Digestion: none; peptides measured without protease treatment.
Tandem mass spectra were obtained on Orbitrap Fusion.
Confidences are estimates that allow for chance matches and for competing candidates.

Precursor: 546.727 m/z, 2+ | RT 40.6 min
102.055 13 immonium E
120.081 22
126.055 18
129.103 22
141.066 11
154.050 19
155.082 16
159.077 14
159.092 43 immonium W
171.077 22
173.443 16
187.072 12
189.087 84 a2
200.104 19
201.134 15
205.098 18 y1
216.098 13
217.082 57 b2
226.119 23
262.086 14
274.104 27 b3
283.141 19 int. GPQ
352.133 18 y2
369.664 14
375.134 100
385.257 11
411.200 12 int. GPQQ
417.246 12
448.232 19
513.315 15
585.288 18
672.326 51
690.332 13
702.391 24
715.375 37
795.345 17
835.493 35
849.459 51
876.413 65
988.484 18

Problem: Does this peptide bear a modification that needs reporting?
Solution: Yes, report oxidation on M8.

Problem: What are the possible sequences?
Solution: SEGPQQNM[+15.9949]W
Conf.: high, 99%
Another precursor seems to contribute: SEGFSHSRW (2+, m/z 546.75): y3 448.232, y4 585.288, y5 672.326, y7 876.413